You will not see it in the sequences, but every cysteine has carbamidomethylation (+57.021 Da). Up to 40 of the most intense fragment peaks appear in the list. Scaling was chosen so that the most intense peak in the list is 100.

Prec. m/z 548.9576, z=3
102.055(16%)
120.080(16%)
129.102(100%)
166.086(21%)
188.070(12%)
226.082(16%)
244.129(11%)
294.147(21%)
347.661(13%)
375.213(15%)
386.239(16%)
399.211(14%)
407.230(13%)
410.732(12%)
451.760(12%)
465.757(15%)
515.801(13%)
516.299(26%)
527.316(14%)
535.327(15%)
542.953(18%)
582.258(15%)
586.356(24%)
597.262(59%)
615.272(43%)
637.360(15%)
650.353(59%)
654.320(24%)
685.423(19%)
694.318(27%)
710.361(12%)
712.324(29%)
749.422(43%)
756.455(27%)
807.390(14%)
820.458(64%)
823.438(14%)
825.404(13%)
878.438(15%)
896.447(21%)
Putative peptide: ENQKDPLAVDKIM[Oxidation]K
Match confidence: almost certain
Mass error: -2.6 ppm | Intensity explained: 78% | Bonds covered: 9 of 13 | Protein: Protein S100-A10 (S100A10, P60903) | Species: Homo sapiens
Annotation:
102.055 → a1
129.102 → y1-H2O
226.082 → b2-H2O
244.129 → internal KD
294.147 → y2
347.661 → b6-H2O++
375.213 → y6++
407.230 → y3
410.732 → y7++
515.801 → y9++
535.327 → y4
542.953 → parent-H2O+++
586.356 → y5-CH4SO
597.262 → b5-H2O
615.272 → b5
637.360 → y11++
650.353 → y5
685.423 → y6-CH4SO
694.318 → b6-H2O
712.324 → b6
749.422 → y6
756.455 → y7-CH4SO
807.390 → b7-H2O
820.458 → y7
825.404 → b7
878.438 → b8-H2O
896.447 → b8

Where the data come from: Sample from Homo sapiens. Note that fragmentation was by HCD.